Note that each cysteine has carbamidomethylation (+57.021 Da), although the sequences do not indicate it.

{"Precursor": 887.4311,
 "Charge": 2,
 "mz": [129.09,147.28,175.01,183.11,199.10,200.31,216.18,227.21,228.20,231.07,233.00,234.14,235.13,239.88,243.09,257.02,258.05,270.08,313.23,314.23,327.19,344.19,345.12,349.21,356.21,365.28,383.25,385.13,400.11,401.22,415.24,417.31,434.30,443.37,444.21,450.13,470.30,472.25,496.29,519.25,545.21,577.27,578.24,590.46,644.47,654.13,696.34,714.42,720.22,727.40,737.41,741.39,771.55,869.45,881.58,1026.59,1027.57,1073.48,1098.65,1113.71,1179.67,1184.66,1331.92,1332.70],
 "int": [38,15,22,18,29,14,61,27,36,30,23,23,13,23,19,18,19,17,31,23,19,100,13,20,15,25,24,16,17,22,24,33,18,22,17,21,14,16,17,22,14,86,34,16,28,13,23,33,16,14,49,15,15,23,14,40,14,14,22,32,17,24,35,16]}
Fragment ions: 147.28 [y1] | 234.14 [y2] | 349.21 [y3] | 577.27 [y5] | 714.42 [y6] | 1026.59 [y9] | 1113.71 [y10] | 1184.66 [y11] | 1331.92 [y12] | 216.18 [b2] | 344.19 [b3] | 443.37 [b4] | 590.46 [b5] | 129.09 [y1-H2O] | 696.34 [y6-H2O] | 199.10 [b2-NH3] | 327.19 [b3-NH3] | 644.47 [b6-NH3] | 1179.67 [b11-H2O] | 415.24 [a4] | 578.24 [y5 isotope] | 1027.57 [y9 isotope]
Ranked matches:
1. SQQVFASPSKHPMDSK - high, 99%
PTMs: none; Chemical formula: C76H120N22O25S; Theoretical neutral mass: 1772.8516 Da; Error: -2.2 ppm; Neutral mass: 1772.848 Da; Order taken from the database: S1-Q2, P8-K10, P12-M13

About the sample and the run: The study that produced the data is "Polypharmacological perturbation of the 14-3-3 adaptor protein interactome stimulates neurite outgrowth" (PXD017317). The origin of the sample is Rattus norvegicus. Experimental condition: material: cortical neuron lysate; time: 7 days in vitro; extract: GST-14-3-3 epsilon pull-down. Digestion was done with trypsin. Instrument for these spectra: Orbitrap Fusion. The fragment scans are low resolution (about ±0.5 m/z).